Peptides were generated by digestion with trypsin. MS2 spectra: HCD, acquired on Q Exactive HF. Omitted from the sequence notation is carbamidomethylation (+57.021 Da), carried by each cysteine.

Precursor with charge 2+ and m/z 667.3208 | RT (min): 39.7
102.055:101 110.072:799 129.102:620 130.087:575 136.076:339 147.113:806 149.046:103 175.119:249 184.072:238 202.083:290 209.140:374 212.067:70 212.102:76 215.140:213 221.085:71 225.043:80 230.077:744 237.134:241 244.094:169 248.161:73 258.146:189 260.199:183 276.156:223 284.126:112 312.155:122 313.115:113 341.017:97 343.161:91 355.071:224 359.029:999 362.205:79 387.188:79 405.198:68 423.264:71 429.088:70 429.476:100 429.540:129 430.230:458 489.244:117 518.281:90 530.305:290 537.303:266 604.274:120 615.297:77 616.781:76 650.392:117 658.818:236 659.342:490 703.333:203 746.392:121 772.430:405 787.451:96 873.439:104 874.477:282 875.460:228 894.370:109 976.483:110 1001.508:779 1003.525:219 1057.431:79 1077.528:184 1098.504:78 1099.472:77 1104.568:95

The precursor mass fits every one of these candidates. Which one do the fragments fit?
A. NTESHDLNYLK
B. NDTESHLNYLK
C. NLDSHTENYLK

B
For the b and y ions, the match counts are 5 for A, 10 for B and 6 for C.

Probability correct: 0.99
Fragment annotation: imm(E) = 102.06; imm(H) = 110.07; y_1-H2O = 129.10; y_1-NH3 = 130.09; imm(Y) = 136.08; y_1 = 147.11; a_2 = 202.08; b_2-H2O = 212.07; b_2 = 230.08; y_2 = 260.20; b_3-H2O = 313.12; y_3 = 423.26; y_4 = 537.30; y_5 = 650.39; prec-NH3++ = 658.82; y_6 = 787.45; y_7 = 874.48; b_8-NH3 = 894.37; y_8 = 1003.53; b_9-NH3 = 1057.43; y_9 = 1104.57